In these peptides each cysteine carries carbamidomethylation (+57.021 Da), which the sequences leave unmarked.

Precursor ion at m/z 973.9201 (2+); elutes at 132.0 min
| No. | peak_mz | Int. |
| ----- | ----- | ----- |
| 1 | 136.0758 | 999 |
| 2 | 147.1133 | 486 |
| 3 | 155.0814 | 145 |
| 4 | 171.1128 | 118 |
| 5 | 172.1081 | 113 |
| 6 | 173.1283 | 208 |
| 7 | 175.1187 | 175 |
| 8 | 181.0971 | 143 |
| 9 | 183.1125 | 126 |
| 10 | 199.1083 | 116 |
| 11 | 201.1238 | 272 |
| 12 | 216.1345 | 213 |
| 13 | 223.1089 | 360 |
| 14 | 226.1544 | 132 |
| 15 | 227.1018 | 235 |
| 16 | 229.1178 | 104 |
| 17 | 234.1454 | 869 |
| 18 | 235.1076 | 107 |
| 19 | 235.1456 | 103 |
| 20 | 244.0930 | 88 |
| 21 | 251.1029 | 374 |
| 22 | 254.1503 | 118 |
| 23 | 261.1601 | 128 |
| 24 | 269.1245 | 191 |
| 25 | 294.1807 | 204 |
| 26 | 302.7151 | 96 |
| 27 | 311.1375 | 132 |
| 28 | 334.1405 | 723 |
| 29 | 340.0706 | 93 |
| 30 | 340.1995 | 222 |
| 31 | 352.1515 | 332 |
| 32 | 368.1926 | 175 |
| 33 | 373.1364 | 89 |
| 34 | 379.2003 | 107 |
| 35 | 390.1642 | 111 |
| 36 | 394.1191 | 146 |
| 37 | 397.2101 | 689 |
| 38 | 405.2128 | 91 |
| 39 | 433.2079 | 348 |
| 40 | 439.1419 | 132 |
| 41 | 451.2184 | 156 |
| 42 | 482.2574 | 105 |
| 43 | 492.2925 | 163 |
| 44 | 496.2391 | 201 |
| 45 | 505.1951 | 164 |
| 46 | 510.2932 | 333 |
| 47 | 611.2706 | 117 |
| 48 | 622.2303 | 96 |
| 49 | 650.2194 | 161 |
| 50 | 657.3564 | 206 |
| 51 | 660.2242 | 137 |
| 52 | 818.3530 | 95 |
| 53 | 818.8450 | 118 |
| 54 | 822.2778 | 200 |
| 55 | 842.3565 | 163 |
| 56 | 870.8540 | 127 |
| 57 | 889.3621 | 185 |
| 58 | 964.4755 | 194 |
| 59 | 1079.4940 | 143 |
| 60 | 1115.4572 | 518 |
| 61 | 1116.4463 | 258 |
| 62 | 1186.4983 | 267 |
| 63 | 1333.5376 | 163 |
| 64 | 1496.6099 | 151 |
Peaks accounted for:
147.1133,y1 +K
294.1807,y2 +F
496.2391,y4 +SD
611.2706,y5 +D
889.3621,y7 +YD
1115.4572,y9 +PE
1186.4983,y10 +A
1333.5376,y11 +F
1496.6099,y12 +Y
251.1029,b2 +SY
352.1515,b3 +T
451.2184,b4 +V
334.1405,b3-18
433.2079,b4-18
223.1089,a2
390.1642,int. PEY
505.1951,int. PEYD
136.0758,imm Y
Peptide: SYTVYFAPEYDDSDFK (confident)
Modified residues: none; Elemental formula: C91H119N17O31; Precursor mass error: -0.1 ppm; Intensity explained: 42%; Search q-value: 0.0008; Source protein: Mesocentin (dig-1, Q09165); Species: Caenorhabditis elegans; Measured neutral mass: 1945.826 Da; Residues the ladder does not order: S1-Y2, P8-E9, Y10-D11, S13-D14

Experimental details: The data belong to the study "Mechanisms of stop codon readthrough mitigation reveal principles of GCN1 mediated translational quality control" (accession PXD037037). Species listed for the study: Caenorhabditis elegans and Homo sapiens. Proteolysis was carried out with trypsin. The spectra come from Q Exactive HF, and fragmentation was by HCD.